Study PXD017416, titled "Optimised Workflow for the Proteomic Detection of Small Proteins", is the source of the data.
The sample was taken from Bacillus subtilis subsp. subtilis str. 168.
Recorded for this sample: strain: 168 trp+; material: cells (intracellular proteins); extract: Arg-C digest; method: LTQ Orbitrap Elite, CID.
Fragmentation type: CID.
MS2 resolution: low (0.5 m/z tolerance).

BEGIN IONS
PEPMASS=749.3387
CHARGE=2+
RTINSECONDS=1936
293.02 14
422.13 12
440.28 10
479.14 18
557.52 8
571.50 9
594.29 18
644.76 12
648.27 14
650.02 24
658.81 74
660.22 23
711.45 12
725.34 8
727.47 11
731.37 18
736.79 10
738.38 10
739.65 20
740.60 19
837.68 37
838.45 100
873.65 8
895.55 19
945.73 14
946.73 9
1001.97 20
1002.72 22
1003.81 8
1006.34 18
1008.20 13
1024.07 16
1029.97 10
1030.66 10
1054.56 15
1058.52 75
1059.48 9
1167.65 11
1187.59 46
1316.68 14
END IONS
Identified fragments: 440.28 = y3 +EEY, 660.22 = y5 +GY, 1054.56 = y9, 1167.65 = y10 +L, 648.27 = y11(2+) +Q, 725.34 = b7, 838.45 = b8 +I, 895.55 = b9 +G, 1058.52 = b10 +Y, 1187.59 = b11 +E, 594.29 = b11(2+), 1316.68 = b12 +E, 658.81 = b12(2+), 422.13 = y3-H2O, 1059.48 = b10 M+1
Hits:
#1 AMQLSHGIGYEEY (prob. 0.99)
PTMs: none
Formula: C66H96N16O22S
Theoretical neutral mass: 1496.6606 Da
Precursor error: +1.5 ppm
Matched intensity: 55%
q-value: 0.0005
Source protein: Uncharacterized protein YuzK (yuzK, C0H3Q9)
Location: 4-16
Order taken from the database: A1-M2, S5-G7